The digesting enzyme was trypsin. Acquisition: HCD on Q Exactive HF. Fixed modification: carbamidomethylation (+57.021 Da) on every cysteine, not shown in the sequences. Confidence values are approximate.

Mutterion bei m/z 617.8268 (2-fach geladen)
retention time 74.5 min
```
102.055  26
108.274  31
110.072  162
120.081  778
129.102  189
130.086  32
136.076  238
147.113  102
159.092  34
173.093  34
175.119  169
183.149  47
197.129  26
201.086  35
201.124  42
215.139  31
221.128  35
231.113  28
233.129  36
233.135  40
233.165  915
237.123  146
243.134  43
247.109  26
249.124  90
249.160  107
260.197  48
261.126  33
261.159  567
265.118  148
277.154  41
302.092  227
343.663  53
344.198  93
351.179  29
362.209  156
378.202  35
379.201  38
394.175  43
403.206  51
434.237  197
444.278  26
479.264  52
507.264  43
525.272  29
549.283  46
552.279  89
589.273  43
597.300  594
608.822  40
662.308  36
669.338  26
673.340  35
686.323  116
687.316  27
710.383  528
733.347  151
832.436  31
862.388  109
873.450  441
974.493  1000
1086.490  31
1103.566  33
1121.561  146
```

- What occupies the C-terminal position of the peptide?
  The residue is arginine (R).

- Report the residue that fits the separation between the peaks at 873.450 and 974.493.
  Observed difference: 101.043. Matching residue: threonine (T). Residue mass: 101.048.

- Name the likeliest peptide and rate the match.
  #1 IFTYLYSTAR - firm, 99%

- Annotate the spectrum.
  120.081 = immonium F, 136.076 = immonium Y, 173.093 = internal TA, 175.119 = y(1), 221.128 = internal FT-CO, 231.113 = internal FT-H2O, 233.165 = a(2), 237.123 = internal TY-CO, 247.109 = internal TY-H2O, 249.124 = internal FT, 249.160 = internal YL-CO, 261.159 = b(2), 265.118 = internal TY, 277.154 = internal YL, 344.198 = b(3)-H2O, 362.209 = b(3), 378.202 = internal TYL, 434.237 = y(4), 507.264 = b(4)-H2O, 525.272 = b(4), 552.279 = y(9)-H2O 2+, 597.300 = y(5), 608.822 = prec-H2O 2+, 710.383 = y(6), 873.450 = y(7), 974.493 = y(8), 1103.566 = y(9)-H2O, 1121.561 = y(9)

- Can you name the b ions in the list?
  b2, b3 and b4.

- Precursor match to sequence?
  The calculated value is m/z 617.8270, and the resulting error is -0.3 ppm.

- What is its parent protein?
  [Pyruvate dehydrogenase (acetyl-transferring)] kinase, mitochondrial (PDK, Q9SBJ1), residues 291 to 300 (not unique: other genes encoding it, 1).

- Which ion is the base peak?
  The m/z 974.493 peak is y(8), meaning the last 8 residues (TYLYSTAR), charge 1+.